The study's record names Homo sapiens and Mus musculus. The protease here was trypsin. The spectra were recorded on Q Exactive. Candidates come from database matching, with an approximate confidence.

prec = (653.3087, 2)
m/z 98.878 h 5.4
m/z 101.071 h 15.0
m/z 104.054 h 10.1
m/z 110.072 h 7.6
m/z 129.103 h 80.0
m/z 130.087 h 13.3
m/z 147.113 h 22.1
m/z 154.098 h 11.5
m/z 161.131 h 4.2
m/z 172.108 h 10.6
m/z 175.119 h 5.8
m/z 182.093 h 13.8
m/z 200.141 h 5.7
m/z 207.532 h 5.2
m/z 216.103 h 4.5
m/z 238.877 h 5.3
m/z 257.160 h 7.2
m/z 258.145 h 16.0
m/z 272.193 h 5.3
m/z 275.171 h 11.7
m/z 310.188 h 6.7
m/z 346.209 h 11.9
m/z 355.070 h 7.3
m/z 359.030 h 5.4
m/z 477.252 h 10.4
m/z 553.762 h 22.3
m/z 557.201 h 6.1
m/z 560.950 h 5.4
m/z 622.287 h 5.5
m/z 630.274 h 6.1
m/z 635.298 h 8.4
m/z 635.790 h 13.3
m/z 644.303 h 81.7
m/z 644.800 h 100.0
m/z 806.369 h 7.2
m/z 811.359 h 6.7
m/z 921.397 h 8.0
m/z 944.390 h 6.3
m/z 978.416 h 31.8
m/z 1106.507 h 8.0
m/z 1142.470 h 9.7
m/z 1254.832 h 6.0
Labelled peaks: 101.071 = a1 | 104.054 = M immonium | 129.103 = y1-H2O | 130.087 = y1-NH3 | 147.113 = y1 | 172.108 = a2 | 182.093 = b2-H2O | 200.141 = int(AK) | 257.160 = y2-H2O | 258.145 = y2-NH3 | 275.171 = y2 | 310.188 = b3-H2O | 346.209 = y3 | 477.252 = y4 | 553.762 = y10++ | 644.303 = prec-H2O++ | 644.800 = prec-NH3++ | 806.369 = y7 | 811.359 = b8-H2O | 921.397 = y8 | 978.416 = y9 | 1106.507 = y10 | 1142.470 = b11-NH3
Suggested sequence: QAKGDAEEMAQK
Confidence: almost certain
PTMs: none
Chemical formula: C52H88N16O21S
Theoretical neutral mass: 1304.6031 Da
Mass error: -0.2 ppm
Share of listed intensity explained: 80%
Cleavages seen: 8 of 11
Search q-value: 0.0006
Organism: Homo sapiens
Precursor neutral mass: 1304.603 Da
Residues whose order the peaks leave open: Q1-A2, A6-E8